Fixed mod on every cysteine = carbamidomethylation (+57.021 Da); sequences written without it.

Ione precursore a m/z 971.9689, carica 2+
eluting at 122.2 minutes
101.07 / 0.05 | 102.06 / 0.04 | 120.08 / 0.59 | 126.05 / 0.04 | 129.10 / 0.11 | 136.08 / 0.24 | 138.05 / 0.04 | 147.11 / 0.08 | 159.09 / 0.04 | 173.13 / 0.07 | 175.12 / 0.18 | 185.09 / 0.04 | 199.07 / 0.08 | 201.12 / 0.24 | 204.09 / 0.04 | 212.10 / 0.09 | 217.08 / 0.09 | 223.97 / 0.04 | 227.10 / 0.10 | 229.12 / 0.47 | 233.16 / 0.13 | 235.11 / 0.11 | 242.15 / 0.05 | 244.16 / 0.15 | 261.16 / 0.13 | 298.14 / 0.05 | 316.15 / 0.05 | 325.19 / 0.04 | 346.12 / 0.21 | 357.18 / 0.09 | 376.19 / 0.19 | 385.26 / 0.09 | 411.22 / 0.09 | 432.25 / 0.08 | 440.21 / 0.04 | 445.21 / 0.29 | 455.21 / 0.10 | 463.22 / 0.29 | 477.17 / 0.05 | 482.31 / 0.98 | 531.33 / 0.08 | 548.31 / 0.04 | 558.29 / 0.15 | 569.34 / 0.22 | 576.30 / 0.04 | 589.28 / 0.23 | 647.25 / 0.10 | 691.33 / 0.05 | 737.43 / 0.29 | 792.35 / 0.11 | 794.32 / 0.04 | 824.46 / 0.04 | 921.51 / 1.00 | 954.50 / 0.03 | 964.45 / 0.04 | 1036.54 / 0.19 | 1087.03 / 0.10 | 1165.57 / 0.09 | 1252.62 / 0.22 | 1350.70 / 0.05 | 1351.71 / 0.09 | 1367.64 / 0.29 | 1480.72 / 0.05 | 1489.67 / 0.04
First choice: DLFSLDSEDPSPASPPLR
Estimated confidence: 99%
Elemental formula: C85H131N21O31; Calculated monoisotopic mass: 1941.9320 Da; Precursor mass error: -4.5 ppm; Matched intensity: 71%; Bond coverage: 14 of 17; Observed mass: 1941.923 Da; Order not fixed by the main ion series: D1-L2, P12-A13, P16-L17
Peak identities:
mz,ion
921.51,y9
482.31,y4
120.08,immonium F
229.12,b2
463.22,b4
1367.64,y13
445.21,b4-H2O
737.43,y7
201.12,a2
569.34,y5
1252.62,y12
376.19,b3
1036.54,y10
175.12,y1
558.29,b5-H2O
261.16,LF internal
233.16,LF-CO internal
235.11,FS internal
1165.57,y11
385.26,y3
217.08,SE internal
199.07,SE-H2O internal
316.15,SLD internal
1480.72,y14
691.33,b6
298.14,SLD-H2O internal
548.31,a5
185.09,PS internal
576.30,b5
102.06,immonium E
824.46,y8
440.21,PSPAS internal

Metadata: Sample species: Homo sapiens. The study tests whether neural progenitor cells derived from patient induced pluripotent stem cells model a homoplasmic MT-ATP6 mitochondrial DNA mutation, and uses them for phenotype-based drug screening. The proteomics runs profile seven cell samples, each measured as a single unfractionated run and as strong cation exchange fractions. Sample details: method: strong cation exchange fractionation; extract: strong cation exchange peptide fraction; fraction: SCX fraction 3. Proteins were cut into peptides with trypsin. Fragmentation | HCD.